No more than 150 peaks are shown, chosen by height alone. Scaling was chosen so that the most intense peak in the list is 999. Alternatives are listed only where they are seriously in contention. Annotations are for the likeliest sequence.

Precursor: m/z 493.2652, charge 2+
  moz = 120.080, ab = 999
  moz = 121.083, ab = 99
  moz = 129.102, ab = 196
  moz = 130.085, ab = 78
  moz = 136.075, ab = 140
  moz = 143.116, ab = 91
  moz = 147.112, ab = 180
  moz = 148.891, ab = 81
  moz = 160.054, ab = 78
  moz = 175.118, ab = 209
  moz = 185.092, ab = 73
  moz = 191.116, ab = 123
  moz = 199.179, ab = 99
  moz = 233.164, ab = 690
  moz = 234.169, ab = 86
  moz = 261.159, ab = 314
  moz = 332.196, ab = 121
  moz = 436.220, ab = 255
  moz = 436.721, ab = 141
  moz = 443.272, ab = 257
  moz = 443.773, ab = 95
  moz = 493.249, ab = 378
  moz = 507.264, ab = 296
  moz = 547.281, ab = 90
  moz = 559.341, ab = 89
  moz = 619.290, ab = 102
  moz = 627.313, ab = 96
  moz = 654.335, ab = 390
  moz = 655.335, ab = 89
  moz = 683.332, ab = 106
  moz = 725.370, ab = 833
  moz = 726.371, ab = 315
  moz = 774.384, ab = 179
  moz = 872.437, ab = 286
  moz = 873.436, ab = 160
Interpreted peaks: 120.080: immonium F, 725.370: y6, 233.164: a2, 654.335: y5, 726.371: y6 isotope, 261.159: b2, 507.264: y4, 872.437: y7, 175.118: y1, 873.436: y7 isotope, 332.196: b3, 121.083: immonium F isotope, 655.335: y5 isotope, 234.169: a2 isotope
Ranked matches:
#1 LFAFFANR (99%)
PTMs: none; Calculated mass: 984.5181 Da; Precursor mass error: -2.3 ppm; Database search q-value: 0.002; Protein match: C3H1-type domain-containing protein (CELE_F10G7.9, H2KZP9); Protein positions: 719-726; Organism: Caenorhabditis elegans

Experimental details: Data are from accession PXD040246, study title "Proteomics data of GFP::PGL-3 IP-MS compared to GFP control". Sample origin: Caenorhabditis elegans. Sample conditions: material: embryos; treatment: heat stress (26 °C); extract: GFP-Trap immunoprecipitation. Cleaved with trypsin. MS/MS on Orbitrap Exploris 480, fragmentation by HCD.